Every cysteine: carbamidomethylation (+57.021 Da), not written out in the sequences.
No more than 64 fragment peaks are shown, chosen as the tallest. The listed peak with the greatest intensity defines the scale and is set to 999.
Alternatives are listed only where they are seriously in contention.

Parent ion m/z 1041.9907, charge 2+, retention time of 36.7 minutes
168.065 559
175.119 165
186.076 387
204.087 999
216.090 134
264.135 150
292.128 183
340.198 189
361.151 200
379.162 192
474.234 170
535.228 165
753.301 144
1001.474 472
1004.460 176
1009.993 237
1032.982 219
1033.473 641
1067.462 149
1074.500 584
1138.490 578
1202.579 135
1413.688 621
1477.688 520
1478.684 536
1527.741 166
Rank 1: QYSINPNKANTVAM(ox)ACER
Confidence: fairly high, 90%
Mods: oxidation on M14 | Elemental formula: C85H139N27O30S2 | Theoretical neutral mass: 2081.9623 Da | Precursor mass error: +2.2 ppm | Explained intensity: 67% | Cleavages seen: 8 of 17 | Organism: Dreissena polymorpha | Residues whose order the peaks leave open: Q1-Y2, I4-N5, P6-K8, N10-V12, A13-M14, A15-E17
Peak identities: 175.119 (y1), 264.135 (a2), 292.128 (b2), 340.198 (int(PNK)), 361.151 (b3-18), 379.162 (b3), 474.234 (b4-18), 535.228 (y4), 753.301 (y6), 1009.993 (precursor-64^2), 1032.982 (precursor-18^2), 1033.473 (precursor-17^2), 1067.462 (y9), 1074.500 (y10-64), 1138.490 (y10), 1413.688 (y13-64), 1477.688 (y13), 1478.684 (y13 M+1), 1527.741 (y14-64)

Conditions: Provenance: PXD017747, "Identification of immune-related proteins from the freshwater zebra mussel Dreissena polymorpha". Sample: Dreissena polymorpha. The proteins were cleaved with trypsin. Recorded on Q Exactive HF.